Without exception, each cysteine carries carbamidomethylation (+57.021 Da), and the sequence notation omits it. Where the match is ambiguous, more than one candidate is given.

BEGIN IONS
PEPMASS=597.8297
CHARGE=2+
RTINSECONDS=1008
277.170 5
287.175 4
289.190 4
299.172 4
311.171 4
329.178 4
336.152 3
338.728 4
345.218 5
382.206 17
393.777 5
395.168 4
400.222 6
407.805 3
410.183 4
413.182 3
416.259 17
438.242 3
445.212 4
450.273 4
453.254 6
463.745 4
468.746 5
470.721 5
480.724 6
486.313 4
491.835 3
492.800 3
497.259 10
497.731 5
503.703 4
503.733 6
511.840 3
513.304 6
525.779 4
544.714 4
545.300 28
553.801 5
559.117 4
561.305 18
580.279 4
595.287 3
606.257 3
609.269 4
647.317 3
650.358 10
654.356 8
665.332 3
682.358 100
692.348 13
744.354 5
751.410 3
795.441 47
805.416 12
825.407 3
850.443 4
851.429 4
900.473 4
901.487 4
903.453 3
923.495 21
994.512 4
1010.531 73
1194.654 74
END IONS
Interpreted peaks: 345.22 -> y3; 416.26 -> y4; 545.30 -> y5; 682.36 -> y6; 795.44 -> y7; 923.50 -> y8; 1010.53 -> y9; 513.30 -> b5; 650.36 -> b6; 850.44 -> b8; 665.33 -> y6-NH3; 497.26 -> y9-NH3^2; 553.80 -> y10-NH3^2; 382.21 -> b4-H2O; 1194.65 -> prec; 311.17 -> int. LSQ-H2O; 329.18 -> int. LSQ
Rank 1: ALSQIHEAAVR
Confidence in the match: very strong
Alternative assignments: none
Theoretical neutral mass: 1193.6517 Da | Intensity explained: 66% | Protein match: Myoferlin (MYOF, F1N3I4) | Position in protein: 728-738 | Measured neutral mass: 1193.645 Da

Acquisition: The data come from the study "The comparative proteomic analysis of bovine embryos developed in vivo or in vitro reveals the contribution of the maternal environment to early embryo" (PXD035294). The origin of the sample is Bos taurus. The proteins had been digested by trypsin. Measured on timsTOF.